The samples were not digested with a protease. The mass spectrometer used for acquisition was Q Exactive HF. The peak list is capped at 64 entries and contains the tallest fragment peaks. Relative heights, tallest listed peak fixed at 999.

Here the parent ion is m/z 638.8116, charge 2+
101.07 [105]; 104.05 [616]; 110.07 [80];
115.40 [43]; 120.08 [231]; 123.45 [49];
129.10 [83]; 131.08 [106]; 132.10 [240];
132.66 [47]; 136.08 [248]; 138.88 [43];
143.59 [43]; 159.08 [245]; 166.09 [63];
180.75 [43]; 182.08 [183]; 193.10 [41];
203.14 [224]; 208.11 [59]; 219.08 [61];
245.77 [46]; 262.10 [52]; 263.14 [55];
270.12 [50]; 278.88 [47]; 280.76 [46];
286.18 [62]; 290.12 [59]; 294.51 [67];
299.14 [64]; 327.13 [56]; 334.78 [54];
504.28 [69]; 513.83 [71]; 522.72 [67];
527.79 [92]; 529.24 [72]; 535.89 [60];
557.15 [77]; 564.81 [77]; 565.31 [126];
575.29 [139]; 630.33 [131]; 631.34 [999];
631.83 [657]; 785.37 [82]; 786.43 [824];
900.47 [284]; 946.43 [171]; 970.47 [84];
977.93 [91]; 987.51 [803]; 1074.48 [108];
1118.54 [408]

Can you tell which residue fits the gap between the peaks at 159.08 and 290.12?
The interval measures 131.04 and matches methionine (M), residue mass 131.04.

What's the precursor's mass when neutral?
It is 1275.609 Da, since (m/z − 1.00728) × 2 gives that value.

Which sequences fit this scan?
SAMSNPRAMQAL
Est. probability: 99%
Not ruled out: -

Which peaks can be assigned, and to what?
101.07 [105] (imm Q); 104.05 [616] (imm M); 110.07 [80] (?);
115.40 [43] (?); 120.08 [231] (?); 123.45 [49] (?);
129.10 [83] (?); 131.08 [106] (a2); 132.10 [240] (y1);
132.66 [47] (?); 136.08 [248] (?); 138.88 [43] (?);
143.59 [43] (?); 159.08 [245] (b2); 166.09 [63] (?);
180.75 [43] (?); 182.08 [183] (?); 193.10 [41] (?);
203.14 [224] (y2); 208.11 [59] (?); 219.08 [61] (MS internal);
245.77 [46] (?); 262.10 [52] (?); 263.14 [55] (?);
270.12 [50] (?); 278.88 [47] (?); 280.76 [46] (?);
286.18 [62] (?); 290.12 [59] (b3); 294.51 [67] (?);
299.14 [64] (?); 327.13 [56] (?); 334.78 [54] (?);
504.28 [69] (?); 513.83 [71] (?); 522.72 [67] (?);
527.79 [92] (?); 529.24 [72] (?); 535.89 [60] (?);
557.15 [77] (?); 564.81 [77] (?); 565.31 [126] (?);
575.29 [139] (?); 630.33 [131] (?); 631.34 [999] (?);
631.83 [657] (?); 785.37 [82] (?); 786.43 [824] (y7);
900.47 [284] (y8); 946.43 [171] (b9); 970.47 [84] (y9-NH3);
977.93 [91] (?); 987.51 [803] (y9); 1074.48 [108] (b10);
1118.54 [408] (y10)